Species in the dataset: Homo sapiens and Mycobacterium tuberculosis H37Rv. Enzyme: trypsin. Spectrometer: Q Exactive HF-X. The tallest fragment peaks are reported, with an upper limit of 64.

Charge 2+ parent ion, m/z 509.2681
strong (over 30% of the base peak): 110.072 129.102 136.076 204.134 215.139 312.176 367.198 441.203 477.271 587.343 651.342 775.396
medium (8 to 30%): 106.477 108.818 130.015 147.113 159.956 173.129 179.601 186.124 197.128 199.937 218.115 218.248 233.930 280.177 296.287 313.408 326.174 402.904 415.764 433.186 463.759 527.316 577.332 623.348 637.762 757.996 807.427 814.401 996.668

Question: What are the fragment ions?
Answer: 147.11: y1, 204.13: y2, 367.20: y3, 577.33: y5, 441.20: b3, 651.34: b5, 326.17: b5++, 814.40: b6, 129.10: y1-H2O, 186.12: y2-H2O, 587.34: b5-CH4SO, 807.43: b7-CH4SO, 623.35: a5, 477.27: precursor-CH4SO++, 110.07: Imm-H, 136.08: Imm-Y

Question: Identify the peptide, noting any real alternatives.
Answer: M(+15.99)RHPLYGK 0.98

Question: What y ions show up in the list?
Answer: y1, y2, y3 and y5.

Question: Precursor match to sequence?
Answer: The calculated m/z equals 509.2686; accordingly, the error equals -0.9 ppm.

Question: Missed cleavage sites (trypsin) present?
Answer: n = 1; after R2.